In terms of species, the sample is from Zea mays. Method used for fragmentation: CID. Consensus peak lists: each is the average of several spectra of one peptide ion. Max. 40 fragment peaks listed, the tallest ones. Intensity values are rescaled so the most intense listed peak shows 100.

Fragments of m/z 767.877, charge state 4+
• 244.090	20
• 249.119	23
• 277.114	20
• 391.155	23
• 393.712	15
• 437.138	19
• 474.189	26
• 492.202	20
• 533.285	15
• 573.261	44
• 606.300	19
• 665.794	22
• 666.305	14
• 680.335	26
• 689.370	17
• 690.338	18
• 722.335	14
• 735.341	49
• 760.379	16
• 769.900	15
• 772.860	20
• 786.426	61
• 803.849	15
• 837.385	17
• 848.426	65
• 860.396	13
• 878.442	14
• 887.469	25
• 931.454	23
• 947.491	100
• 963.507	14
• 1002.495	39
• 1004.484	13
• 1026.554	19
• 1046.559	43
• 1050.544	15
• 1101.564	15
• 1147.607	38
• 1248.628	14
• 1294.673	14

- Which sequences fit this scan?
  FEC(cam)SQMPHPLLEHITFVDTPGVLSGEK [99%]

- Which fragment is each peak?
  y8+ 786.426; y10+ 1002.495; y9+ 887.469; y25+++ 931.454; a2+ 249.119; b2+ 277.114; b3+ 437.138; y19++ 1026.554; y7+ 689.370; y5+ 533.285; y8++ 393.712; y11+ 1101.564; b13++ 803.849; y12+ 1248.628; b14++ 860.396

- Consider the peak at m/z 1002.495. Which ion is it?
  The ion observed at m/z 1002.495 is y10+. It represents the last 10 residues (DTPGVLSGEK), charge 1+.

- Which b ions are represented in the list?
  b2, b3, b13 and b14.

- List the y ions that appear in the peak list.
  y5, y7, y8, y9, y10, y11, y12, y19 and y25.